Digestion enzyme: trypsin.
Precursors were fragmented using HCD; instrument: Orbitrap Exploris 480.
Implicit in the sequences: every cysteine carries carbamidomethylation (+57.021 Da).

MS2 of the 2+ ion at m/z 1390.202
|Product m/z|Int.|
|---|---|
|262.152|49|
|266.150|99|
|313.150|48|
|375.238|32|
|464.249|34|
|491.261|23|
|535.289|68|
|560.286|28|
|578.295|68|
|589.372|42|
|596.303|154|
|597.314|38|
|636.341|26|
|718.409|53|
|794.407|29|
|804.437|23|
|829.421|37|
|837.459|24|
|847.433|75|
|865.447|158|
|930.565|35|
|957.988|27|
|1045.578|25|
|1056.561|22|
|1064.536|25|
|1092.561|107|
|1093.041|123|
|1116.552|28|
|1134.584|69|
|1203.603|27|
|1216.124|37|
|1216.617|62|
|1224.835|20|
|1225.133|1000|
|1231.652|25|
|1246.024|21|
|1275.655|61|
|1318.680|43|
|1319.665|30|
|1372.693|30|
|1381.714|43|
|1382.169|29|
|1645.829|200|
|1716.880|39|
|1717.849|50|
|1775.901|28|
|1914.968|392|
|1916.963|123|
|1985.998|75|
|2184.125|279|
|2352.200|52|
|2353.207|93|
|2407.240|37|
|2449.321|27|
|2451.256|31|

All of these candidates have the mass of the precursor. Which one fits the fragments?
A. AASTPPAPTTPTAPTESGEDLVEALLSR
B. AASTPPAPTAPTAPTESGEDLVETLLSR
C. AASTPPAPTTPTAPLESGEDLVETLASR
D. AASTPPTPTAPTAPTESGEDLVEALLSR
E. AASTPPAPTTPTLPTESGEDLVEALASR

Best fit: B

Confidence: 0.99
Peak assignments: 262.152 y2 | 266.150 internal-PPA | 313.150 b4-H2O | 375.238 y3 | 464.249 internal-PPAPT | 535.289 internal-PPAPTA | 578.295 b7-H2O | 589.372 y5 | 596.303 b7 | 718.409 y6 | 794.407 b9 | 847.433 b10-H2O | 865.447 b10 | 930.565 y8 | 957.988 y18^2 | 1045.578 y9 | 1092.561 y21^2 | 1116.552 b13-H2O | 1134.584 b13 | 1216.124 y24-H2O^2 | 1216.617 y24-NH3^2 | 1225.133 y24^2 | 1231.652 b14 | 1275.655 y25^2 | 1318.680 y12 | 1381.714 parent-NH3^2 | 1645.829 y15 | 1716.880 y16 | 1914.968 y18 | 1985.998 y19 | 2184.125 y21 | 2352.200 y23 | 2353.207 y23 M+1